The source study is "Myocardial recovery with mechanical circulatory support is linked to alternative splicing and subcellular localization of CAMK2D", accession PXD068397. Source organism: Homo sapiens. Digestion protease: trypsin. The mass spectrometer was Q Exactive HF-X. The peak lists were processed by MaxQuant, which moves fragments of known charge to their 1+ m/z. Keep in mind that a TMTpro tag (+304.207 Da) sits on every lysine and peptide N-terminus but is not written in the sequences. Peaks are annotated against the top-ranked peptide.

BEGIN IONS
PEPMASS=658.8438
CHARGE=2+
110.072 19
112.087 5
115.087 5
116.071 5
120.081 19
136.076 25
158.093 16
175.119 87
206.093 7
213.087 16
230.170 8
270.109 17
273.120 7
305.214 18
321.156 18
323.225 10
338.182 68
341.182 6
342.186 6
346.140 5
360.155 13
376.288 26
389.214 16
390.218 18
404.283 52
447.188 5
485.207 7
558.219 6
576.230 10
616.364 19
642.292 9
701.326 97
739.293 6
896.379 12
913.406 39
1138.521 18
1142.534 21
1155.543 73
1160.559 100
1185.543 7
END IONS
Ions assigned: 175.119 -> y1 +R | 338.182 -> y2 +Y | 701.326 -> y5 +FSE | 913.406 -> y7 +PD | 404.283 -> b1 +V | 616.364 -> b3 +PD | 158.093 -> y1-NH3 | 321.156 -> y2-NH3 | 896.379 -> y7-NH3 | 376.288 -> a1 | 213.087 -> internal PD | 360.155 -> internal PDF | 447.188 -> internal PDFS | 576.230 -> internal PDFSE | 739.293 -> internal PDFSEY | 112.087 -> Imm-R-NH3 | 120.081 -> Imm-F | 136.076 -> Imm-Y | 305.214 -> intact tag
Putative IDs:
- VPDFSEYR, fairly confident, 95%
Modified residues: only the fixed ones | Elemental formula: C54[13C]7H90N12[15N]2O18 | Monoisotopic mass: 1315.6733 Da | Precursor mass error: -0.2 ppm